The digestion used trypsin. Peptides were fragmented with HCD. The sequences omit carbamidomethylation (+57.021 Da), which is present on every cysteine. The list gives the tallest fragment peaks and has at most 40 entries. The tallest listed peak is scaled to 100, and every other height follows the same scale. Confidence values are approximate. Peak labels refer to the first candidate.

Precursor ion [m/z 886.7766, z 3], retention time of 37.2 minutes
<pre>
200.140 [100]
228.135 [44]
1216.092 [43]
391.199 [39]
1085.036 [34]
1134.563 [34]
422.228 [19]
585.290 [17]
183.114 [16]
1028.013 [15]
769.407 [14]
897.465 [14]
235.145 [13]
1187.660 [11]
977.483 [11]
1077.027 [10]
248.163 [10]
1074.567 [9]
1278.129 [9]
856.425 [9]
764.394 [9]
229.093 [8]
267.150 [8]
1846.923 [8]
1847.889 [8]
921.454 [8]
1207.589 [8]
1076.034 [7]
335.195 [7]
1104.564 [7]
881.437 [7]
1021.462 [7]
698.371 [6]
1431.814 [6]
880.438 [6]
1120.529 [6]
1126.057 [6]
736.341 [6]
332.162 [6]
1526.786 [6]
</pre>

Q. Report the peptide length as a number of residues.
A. It has 22 residues.

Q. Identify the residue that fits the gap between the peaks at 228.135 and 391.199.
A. Gap: 163.064 | Match: tyrosine (Y) | Residue mass: 163.063

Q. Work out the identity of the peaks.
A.
248.163 → y2
335.195 → y3
422.228 → y4
585.290 → y5
698.371 → y6
769.407 → y7
897.465 → y8
856.425 → y14(2+)
977.483 → y16(2+)
1028.013 → y17(2+)
1085.036 → y18(2+)
1134.563 → y19(2+)
1216.092 → y20(2+)
228.135 → b2
391.199 → b3
881.437 → b14(2+)
880.438 → y8-NH3
1076.034 → y18-H2O(2+)
1126.057 → y19-NH3(2+)
1207.589 → y20-NH3(2+)
200.140 → a2

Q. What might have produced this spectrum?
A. NLYVNTLEERDEWVQALYSSTK (99%)